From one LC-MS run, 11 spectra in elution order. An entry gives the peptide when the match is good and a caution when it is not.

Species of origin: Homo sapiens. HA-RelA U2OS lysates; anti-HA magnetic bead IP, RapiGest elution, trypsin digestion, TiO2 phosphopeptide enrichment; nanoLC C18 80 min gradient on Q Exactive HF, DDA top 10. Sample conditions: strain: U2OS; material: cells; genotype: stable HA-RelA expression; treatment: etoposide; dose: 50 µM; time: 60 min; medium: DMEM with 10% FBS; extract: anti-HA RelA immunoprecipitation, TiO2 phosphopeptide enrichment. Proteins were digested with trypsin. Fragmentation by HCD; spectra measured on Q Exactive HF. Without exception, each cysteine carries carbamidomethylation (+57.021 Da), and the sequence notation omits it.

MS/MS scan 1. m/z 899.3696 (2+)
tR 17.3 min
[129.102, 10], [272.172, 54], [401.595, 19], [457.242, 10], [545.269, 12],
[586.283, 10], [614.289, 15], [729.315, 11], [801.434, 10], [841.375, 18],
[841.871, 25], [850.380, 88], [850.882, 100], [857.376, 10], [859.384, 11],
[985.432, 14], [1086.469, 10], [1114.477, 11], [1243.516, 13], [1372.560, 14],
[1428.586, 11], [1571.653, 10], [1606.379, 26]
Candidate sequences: {"KGAAEEEQQDS[Phospho]GSEPR": 0.90, "KGAAEEEQQDSGS[Phospho]EPR": 0.10}
Error: +1.8 ppm; Bonds covered: 5 of 15
What each peak is (top candidate):
[129.102, 10] [?], [272.172, 54] [y2], [401.595, 19] [?], [457.242, 10] [b5], [545.269, 12] [y5],
[586.283, 10] [b6], [614.289, 15] [y6-H3PO4], [729.315, 11] [y7-H3PO4], [801.434, 10] [?], [841.375, 18] [?],
[841.871, 25] [?], [850.380, 88] [parent-H3PO4^2], [850.882, 100] [parent-H3PO4^2 13C], [857.376, 10] [y8-H3PO4], [859.384, 11] [?],
[985.432, 14] [y9-H3PO4], [1086.469, 10] [b10], [1114.477, 11] [y10-H3PO4], [1243.516, 13] [y11-H3PO4], [1372.560, 14] [y12-H3PO4],
[1428.586, 11] [b14-H3PO4], [1571.653, 10] [y15-H3PO4], [1606.379, 26] [?]

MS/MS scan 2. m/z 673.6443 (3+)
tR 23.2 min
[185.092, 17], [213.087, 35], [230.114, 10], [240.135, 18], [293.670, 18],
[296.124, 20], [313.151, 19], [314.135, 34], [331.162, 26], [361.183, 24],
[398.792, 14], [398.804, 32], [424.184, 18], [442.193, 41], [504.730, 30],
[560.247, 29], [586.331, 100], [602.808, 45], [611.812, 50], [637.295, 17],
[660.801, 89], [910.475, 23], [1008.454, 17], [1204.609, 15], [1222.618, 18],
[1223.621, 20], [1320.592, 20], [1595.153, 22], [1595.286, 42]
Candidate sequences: {"GSLPDTQPSQGPST[Phospho]PKGER": 0.30, "GSLPDTQPSQGPS[Phospho]TPKGER": 0.25, "other": 0.45}
What each peak is (top candidate):
[185.092, 17] [int PS], [213.087, 35] [int PD], [230.114, 10] [int TQ], [240.135, 18] [b3-H2O], [293.670, 18] [y5^2],
[296.124, 20] [int PDT-H2O], [313.151, 19] [int QPS], [314.135, 34] [int PDT], [331.162, 26] [?], [361.183, 24] [y3],
[398.792, 14] [?], [398.804, 32] [?], [424.184, 18] [?], [442.193, 41] [int PDTQ], [504.730, 30] [y9^2],
[560.247, 29] [y10-NH3^2], [586.331, 100] [y5], [602.808, 45] [?], [611.812, 50] [y12-H3PO4^2], [637.295, 17] [?],
[660.801, 89] [y12^2], [910.475, 23] [y9-H3PO4], [1008.454, 17] [y9], [1204.609, 15] [?], [1222.618, 18] [y12-H3PO4],
[1223.621, 20] [y12-H3PO4 13C], [1320.592, 20] [y12], [1595.153, 22] [?], [1595.286, 42] [?]

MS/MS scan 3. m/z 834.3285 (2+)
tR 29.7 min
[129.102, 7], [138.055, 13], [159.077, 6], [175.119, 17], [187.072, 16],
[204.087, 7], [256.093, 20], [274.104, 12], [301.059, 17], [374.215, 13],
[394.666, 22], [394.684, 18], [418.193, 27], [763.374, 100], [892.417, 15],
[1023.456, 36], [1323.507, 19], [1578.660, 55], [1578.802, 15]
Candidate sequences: {"GESAGY[Phospho]MEPYEAQR": 0.98}
Error: +5.4 ppm; Bonds covered: 8 of 13
What each peak is:
[129.102, 7] [?], [138.055, 13] [?], [159.077, 6] [a2], [175.119, 17] [y1], [187.072, 16] [b2],
[204.087, 7] [?], [256.093, 20] [b3-H2O], [274.104, 12] [b3], [301.059, 17] [int GY[Phospho]], [374.215, 13] [y3],
[394.666, 22] [?], [394.684, 18] [?], [418.193, 27] [?], [763.374, 100] [y6], [892.417, 15] [y7],
[1023.456, 36] [y8], [1323.507, 19] [y10], [1578.660, 55] [?], [1578.802, 15] [?]

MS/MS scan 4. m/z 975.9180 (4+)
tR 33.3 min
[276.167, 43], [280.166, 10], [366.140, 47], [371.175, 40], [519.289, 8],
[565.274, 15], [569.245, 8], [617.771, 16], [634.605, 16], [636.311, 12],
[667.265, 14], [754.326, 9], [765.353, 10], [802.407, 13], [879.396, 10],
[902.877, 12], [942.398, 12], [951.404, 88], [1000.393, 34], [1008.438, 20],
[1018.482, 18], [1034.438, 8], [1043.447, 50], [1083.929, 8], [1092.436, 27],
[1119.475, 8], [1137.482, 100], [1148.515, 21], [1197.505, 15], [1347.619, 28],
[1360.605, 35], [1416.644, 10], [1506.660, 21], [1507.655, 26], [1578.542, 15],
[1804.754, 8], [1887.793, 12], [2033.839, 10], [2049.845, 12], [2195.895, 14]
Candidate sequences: {"AGADIHAENEEPLCPLPSPPTSDSDS[Phospho]DSEGPEKDTR": 0.30, "AGADIHAENEEPLCPLPSPPTSDS[Phospho]DSDSEGPEKDTR": 0.25, "AGADIHAENEEPLCPLPSPPTS[Phospho]DSDSDSEGPEKDTR": 0.20, "AGADIHAENEEPLCPLPSPPT[Phospho]SDSDSDSEGPEKDTR": 0.10}
What each peak is (top candidate):
[276.167, 43] [y2], [280.166, 10] [?], [366.140, 47] [?], [371.175, 40] [int PLC], [519.289, 8] [y4],
[565.274, 15] [b6], [569.245, 8] [b11^2], [617.771, 16] [b12^2], [634.605, 16] [?], [636.311, 12] [b7],
[667.265, 14] [y18^3], [754.326, 9] [b14^2], [765.353, 10] [b8], [802.407, 13] [y7], [879.396, 10] [b9],
[902.877, 12] [y17-H3PO4^2], [942.398, 12] [?], [951.404, 88] [?], [1000.393, 34] [y18^2], [1008.438, 20] [b10],
[1018.482, 18] [y9], [1034.438, 8] [?], [1043.447, 50] [y20-H3PO4^2], [1083.929, 8] [y20-NH3^2], [1092.436, 27] [y20^2],
[1119.475, 8] [b11-H2O], [1137.482, 100] [b11], [1148.515, 21] [y22-H3PO4^2], [1197.505, 15] [y22^2], [1347.619, 28] [b13],
[1360.605, 35] [?], [1416.644, 10] [?], [1506.660, 21] [?], [1507.655, 26] [b14], [1578.542, 15] [?],
[1804.754, 8] [y17-H3PO4], [1887.793, 12] [?], [2033.839, 10] [?], [2049.845, 12] [?], [2195.895, 14] [?]

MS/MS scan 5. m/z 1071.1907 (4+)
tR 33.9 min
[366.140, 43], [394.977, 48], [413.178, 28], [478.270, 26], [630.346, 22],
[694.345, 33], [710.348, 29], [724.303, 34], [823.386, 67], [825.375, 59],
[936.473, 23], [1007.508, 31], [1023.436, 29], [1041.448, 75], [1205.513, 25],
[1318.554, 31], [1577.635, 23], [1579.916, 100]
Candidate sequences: {"HSTSPSLDSEYNEELNEDDSQS[Phospho]DEKDQDAIETDAM[Oxidation]IK": 0.45, "HSTSPSLDSEYNEELNEDDS[Phospho]QSDEKDQDAIETDAM[Oxidation]IK": 0.45}
What each peak is (top candidate):
[366.140, 43] [?], [394.977, 48] [?], [413.178, 28] [b4], [478.270, 26] [y4], [630.346, 22] [y6-CH4SO],
[694.345, 33] [y6], [710.348, 29] [b7], [724.303, 34] [b13^2], [823.386, 67] [y7], [825.375, 59] [b8],
[936.473, 23] [y8], [1007.508, 31] [y9], [1023.436, 29] [b10-H2O], [1041.448, 75] [b10], [1205.513, 25] [?],
[1318.554, 31] [b12], [1577.635, 23] [?], [1579.916, 100] [?]

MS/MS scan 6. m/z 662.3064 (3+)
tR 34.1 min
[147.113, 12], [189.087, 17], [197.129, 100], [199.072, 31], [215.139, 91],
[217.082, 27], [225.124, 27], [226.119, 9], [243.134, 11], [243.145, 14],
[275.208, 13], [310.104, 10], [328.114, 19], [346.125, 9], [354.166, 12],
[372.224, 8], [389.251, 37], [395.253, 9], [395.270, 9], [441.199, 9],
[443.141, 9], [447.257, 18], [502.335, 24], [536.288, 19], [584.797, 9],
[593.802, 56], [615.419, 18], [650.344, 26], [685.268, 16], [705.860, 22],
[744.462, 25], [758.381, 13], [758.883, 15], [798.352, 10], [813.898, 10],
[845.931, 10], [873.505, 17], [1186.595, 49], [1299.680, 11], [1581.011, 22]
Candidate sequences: {"EIESEIDS[Phospho]EEELINKK": 0.99}
Error: +2.4 ppm; Bonds covered: 8 of 15
What each peak is:
[147.113, 12] [y1], [189.087, 17] [int ES-CO], [197.129, 100] [?], [199.072, 31] [int ES-H2O], [215.139, 91] [a2],
[217.082, 27] [int ES], [225.124, 27] [b2-H2O], [226.119, 9] [?], [243.134, 11] [b2], [243.145, 14] [int NK],
[275.208, 13] [y2], [310.104, 10] [?], [328.114, 19] [int ESE-H2O], [346.125, 9] [int ESE], [354.166, 12] [b3-H2O],
[372.224, 8] [y3-NH3], [389.251, 37] [y3], [395.253, 9] [?], [395.270, 9] [?], [441.199, 9] [b4-H2O],
[443.141, 9] [?], [447.257, 18] [?], [502.335, 24] [y4], [536.288, 19] [y9-H3PO4^2], [584.797, 9] [?],
[593.802, 56] [y10-H3PO4^2], [615.419, 18] [y5], [650.344, 26] [y11-H3PO4^2], [685.268, 16] [?], [705.860, 22] [?],
[744.462, 25] [y6], [758.381, 13] [y13-H3PO4^2], [758.883, 15] [y13-H3PO4^2 13C], [798.352, 10] [b7-H2O], [813.898, 10] [?],
[845.931, 10] [?], [873.505, 17] [y7], [1186.595, 49] [y10-H3PO4], [1299.680, 11] [y11-H3PO4], [1581.011, 22] [?]

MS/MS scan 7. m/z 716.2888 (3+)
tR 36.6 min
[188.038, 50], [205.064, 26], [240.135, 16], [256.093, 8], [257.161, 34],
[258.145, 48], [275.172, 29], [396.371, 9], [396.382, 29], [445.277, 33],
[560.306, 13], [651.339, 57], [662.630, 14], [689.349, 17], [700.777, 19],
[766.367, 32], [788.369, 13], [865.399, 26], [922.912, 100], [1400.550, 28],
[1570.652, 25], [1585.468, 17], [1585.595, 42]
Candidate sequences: {"GM[Oxidation]DS[Phospho]EDDLRDEVEDAVQK": 0.90}
Error: +1.7 ppm; Bonds covered: 7 of 17
What each peak is:
[188.038, 50] [?], [205.064, 26] [b2], [240.135, 16] [?], [256.093, 8] [b3-CH4SO], [257.161, 34] [y2-H2O],
[258.145, 48] [y2-NH3], [275.172, 29] [y2], [396.371, 9] [?], [396.382, 29] [?], [445.277, 33] [y4],
[560.306, 13] [y5], [651.339, 57] [y11^2], [662.630, 14] [?], [689.349, 17] [y6], [700.777, 19] [?],
[766.367, 32] [y13^2], [788.369, 13] [?], [865.399, 26] [y15-H3PO4^2], [922.912, 100] [y16-H3PO4^2], [1400.550, 28] [?],
[1570.652, 25] [?], [1585.468, 17] [?], [1585.595, 42] [?]

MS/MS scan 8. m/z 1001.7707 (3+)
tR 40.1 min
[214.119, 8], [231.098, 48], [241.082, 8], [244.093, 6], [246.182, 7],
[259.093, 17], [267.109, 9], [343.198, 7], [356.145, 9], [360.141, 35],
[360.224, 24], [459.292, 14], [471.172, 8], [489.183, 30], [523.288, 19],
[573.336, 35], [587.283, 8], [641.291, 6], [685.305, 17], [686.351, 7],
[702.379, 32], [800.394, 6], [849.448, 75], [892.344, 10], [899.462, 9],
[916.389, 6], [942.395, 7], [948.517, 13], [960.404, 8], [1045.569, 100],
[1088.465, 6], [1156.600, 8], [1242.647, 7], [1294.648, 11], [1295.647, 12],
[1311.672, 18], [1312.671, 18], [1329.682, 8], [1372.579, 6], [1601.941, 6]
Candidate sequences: {"TEEEPVSGSSGSWDQSS[Phospho]QPVFENVNVK": 0.65, "TEEEPVSGSSGSWDQS[Phospho]SQPVFENVNVK": 0.20, "TEEEPVSGSSGS[Phospho]WDQSSQPVFENVNVK": 0.05}
What each peak is (top candidate):
[214.119, 8] [int NV], [231.098, 48] [b2], [241.082, 8] [int EE-H2O], [244.093, 6] [int DQ], [246.182, 7] [y2],
[259.093, 17] [int EE], [267.109, 9] [?], [343.198, 7] [y3-NH3], [356.145, 9] [int EEP], [360.141, 35] [b3],
[360.224, 24] [y3], [459.292, 14] [y4], [471.172, 8] [b4-H2O], [489.183, 30] [b4], [523.288, 19] [y9^2],
[573.336, 35] [y5], [587.283, 8] [int PVFEN], [641.291, 6] [?], [685.305, 17] [b6], [686.351, 7] [int PVFENV],
[702.379, 32] [y6], [800.394, 6] [?], [849.448, 75] [y7], [892.344, 10] [?], [899.462, 9] [?],
[916.389, 6] [b9], [942.395, 7] [?], [948.517, 13] [y8], [960.404, 8] [?], [1045.569, 100] [y9],
[1088.465, 6] [?], [1156.600, 8] [y10-NH3], [1242.647, 7] [y11-H3PO4], [1294.648, 11] [?], [1295.647, 12] [?],
[1311.672, 18] [?], [1312.671, 18] [?], [1329.682, 8] [y12-H3PO4], [1372.579, 6] [?], [1601.941, 6] [?]

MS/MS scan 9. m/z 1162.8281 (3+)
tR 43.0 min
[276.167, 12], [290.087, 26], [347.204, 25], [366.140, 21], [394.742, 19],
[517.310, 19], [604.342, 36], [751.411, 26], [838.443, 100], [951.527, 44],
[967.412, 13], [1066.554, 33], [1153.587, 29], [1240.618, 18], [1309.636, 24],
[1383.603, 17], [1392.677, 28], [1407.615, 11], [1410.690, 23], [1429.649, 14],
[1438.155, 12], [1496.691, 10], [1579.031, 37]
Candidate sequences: {"SLTDPSQESHTEAIS[Phospho]DAETS[Phospho]SSDISFSGIATR": 0.75, "SLTDPSQESHTEAIS[Phospho]DAETSS[Phospho]SDISFSGIATR": 0.10, "other": 0.15}
What each peak is (top candidate):
[276.167, 12] [y2], [290.087, 26] [?], [347.204, 25] [y3], [366.140, 21] [?], [394.742, 19] [?],
[517.310, 19] [y5], [604.342, 36] [y6], [751.411, 26] [y7], [838.443, 100] [y8], [951.527, 44] [y9],
[967.412, 13] [?], [1066.554, 33] [y10], [1153.587, 29] [y11], [1240.618, 18] [y12], [1309.636, 24] [y13-H3PO4],
[1383.603, 17] [b13], [1392.677, 28] [?], [1407.615, 11] [y13], [1410.690, 23] [y14-H3PO4], [1429.649, 14] [?],
[1438.155, 12] [?], [1496.691, 10] [b14], [1579.031, 37] [?]

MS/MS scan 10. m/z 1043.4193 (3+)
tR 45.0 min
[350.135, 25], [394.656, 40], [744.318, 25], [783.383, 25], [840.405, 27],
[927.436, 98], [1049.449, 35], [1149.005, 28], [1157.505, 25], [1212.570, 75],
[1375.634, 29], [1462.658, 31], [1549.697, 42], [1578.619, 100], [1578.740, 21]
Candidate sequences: {"LSFDSS[Phospho]PTSS[Phospho]TDGHSSYGLDSGFCTISR": 0.15, "LSFDSS[Phospho]PTS[Phospho]STDGHSSYGLDSGFCTISR": 0.15, "LSFDSS[Phospho]PT[Phospho]SSTDGHSSYGLDSGFCTISR": 0.10, "LSFDSS[Phospho]PTSST[Phospho]DGHSSYGLDSGFCTISR": 0.10, "other": 0.50}
What each peak is (top candidate):
[350.135, 25] [int SFD], [394.656, 40] [?], [744.318, 25] [?], [783.383, 25] [y6], [840.405, 27] [y7],
[927.436, 98] [y8], [1049.449, 35] [?], [1149.005, 28] [?], [1157.505, 25] [y22-H3PO4^2], [1212.570, 75] [y11],
[1375.634, 29] [y12], [1462.658, 31] [y13], [1549.697, 42] [y14], [1578.619, 100] [?], [1578.740, 21] [?]

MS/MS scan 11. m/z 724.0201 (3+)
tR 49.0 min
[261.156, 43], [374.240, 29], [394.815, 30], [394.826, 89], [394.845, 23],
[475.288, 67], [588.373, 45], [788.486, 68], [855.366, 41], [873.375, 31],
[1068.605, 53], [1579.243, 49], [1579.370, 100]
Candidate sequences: {"KLS[Phospho]FTESLTS[Phospho]GASLLTLNK": 0.25, "KLSFT[Phospho]ESLTS[Phospho]GASLLTLNK": 0.15, "KLS[Phospho]FTESLT[Phospho]SGASLLTLNK": 0.15, "KLSFTES[Phospho]LTS[Phospho]GASLLTLNK": 0.10, "other": 0.35}
What each peak is (top candidate):
[261.156, 43] [y2], [374.240, 29] [y3], [394.815, 30] [?], [394.826, 89] [?], [394.845, 23] [?],
[475.288, 67] [y4], [588.373, 45] [y5], [788.486, 68] [y7], [855.366, 41] [b7-H2O], [873.375, 31] [b7],
[1068.605, 53] [?], [1579.243, 49] [?], [1579.370, 100] [?]